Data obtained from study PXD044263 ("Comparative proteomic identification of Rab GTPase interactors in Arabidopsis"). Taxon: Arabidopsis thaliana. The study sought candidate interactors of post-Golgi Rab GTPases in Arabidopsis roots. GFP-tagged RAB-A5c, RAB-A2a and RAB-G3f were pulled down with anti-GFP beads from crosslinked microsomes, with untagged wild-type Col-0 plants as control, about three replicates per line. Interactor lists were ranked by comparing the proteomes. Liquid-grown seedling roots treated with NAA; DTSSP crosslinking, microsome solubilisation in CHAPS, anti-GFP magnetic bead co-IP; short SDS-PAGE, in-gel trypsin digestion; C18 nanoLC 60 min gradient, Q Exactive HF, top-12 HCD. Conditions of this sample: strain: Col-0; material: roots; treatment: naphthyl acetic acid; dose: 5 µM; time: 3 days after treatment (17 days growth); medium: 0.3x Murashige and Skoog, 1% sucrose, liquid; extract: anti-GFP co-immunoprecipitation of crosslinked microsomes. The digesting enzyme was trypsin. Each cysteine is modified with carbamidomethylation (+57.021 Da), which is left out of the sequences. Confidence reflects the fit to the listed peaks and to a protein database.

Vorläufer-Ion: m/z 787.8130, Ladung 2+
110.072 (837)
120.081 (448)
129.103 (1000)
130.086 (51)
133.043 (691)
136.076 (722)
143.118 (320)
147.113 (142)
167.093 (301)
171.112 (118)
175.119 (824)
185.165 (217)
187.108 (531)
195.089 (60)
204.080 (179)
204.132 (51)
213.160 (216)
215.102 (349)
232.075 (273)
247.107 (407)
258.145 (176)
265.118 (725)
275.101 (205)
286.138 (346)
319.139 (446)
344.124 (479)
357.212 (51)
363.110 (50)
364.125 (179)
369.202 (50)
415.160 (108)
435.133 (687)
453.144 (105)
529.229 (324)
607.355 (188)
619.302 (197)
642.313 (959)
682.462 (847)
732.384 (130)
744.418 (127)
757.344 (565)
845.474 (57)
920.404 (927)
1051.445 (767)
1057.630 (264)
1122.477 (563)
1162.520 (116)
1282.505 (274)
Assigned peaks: 175.119 y1 +R, 369.202 y3 +GH, 529.229 y4 +C, 642.313 y5 +I, 757.344 y6 +D, 920.404 y7 +Y, 1051.445 y8 +M, 1122.477 y9 +A, 1282.505 y10 +C, 453.144 b3 +EYC, 275.101 b2-H2O, 435.133 b3-H2O, 265.118 a2, 167.093 int. GH-CO, 195.089 int. GH, 204.080 int. CA-CO, 232.075 int. CA, 110.072 immonium H, 133.043 immonium C(cam), 136.076 immonium Y
Ranking:
1. EYCAMYDICGHR (99%)
Modified residues: only the fixed ones
Chemical formula: C65H95N19O21S3
Precursor error: +0.2 ppm